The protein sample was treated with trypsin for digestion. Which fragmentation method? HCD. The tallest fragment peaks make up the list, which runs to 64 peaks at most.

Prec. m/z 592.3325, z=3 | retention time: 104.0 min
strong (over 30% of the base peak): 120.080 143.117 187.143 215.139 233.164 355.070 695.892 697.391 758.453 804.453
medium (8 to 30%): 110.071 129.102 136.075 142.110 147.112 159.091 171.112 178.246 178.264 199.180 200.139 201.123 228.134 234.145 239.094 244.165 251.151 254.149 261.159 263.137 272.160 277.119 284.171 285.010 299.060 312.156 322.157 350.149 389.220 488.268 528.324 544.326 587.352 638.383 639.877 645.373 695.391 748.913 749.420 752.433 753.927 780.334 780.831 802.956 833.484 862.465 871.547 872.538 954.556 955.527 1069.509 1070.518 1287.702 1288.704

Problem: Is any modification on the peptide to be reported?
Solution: Modifications to report: none.

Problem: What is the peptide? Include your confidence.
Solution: LFQVSNNTILTFLHK
Posterior probability: 0.99

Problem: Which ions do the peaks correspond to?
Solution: 110.071 immonium H, 120.080 immonium F, 129.102 y(1)-H2O+, 147.112 y(1)+, 233.164 a(2)+, 261.159 b(2)+, 284.171 y(2)+, 389.220 b(3)+, 544.326 y(4)+, 645.373 y(5)+, 748.913 y(13)-H2O++, 758.453 y(6)+, 871.547 y(7)+, 1287.702 y(11)+, 1288.704 y(11)+ iso1